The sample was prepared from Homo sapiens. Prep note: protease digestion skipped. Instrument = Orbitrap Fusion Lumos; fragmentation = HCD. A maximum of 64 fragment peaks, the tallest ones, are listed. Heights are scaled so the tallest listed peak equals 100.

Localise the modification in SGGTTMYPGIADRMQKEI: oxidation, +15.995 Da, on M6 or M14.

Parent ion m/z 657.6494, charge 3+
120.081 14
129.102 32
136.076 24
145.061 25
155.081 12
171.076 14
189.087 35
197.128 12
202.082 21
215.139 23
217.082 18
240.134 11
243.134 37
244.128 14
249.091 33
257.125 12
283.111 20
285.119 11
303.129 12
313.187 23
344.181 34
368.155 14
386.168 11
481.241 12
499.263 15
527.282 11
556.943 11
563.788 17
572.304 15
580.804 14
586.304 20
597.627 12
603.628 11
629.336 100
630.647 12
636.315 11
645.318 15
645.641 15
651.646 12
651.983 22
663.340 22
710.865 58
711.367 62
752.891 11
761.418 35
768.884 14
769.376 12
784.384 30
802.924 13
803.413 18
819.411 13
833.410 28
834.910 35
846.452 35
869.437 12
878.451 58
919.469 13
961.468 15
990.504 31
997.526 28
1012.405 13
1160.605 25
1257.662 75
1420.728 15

Fits M6, not M14: y11++ at 629.336, y12++ at 710.865 and y11 at 1257.662. The site is M6: SGGTTM(+15.99)YPGIADRMQKEI.

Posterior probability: 99%
Peak annotations:
  136.076 immonium Y
  145.061 b2
  155.081 int. PG
  202.082 b3
  243.134 y2-H2O
  249.091 int. TM(+15.99)
  285.119 b4-H2O
  303.129 b4
  386.168 b5-H2O
  580.804 y10++
  629.336 y11++
  636.315 precursor-CH4SO+++
  651.646 precursor-H2O+++
  651.983 precursor-H2O+++ isotope
  710.865 y12++
  711.367 y12++ isotope
  784.384 y13++
  834.910 y14++
  919.469 y7
  990.504 y8
  1160.605 y10
  1257.662 y11
  1420.728 y12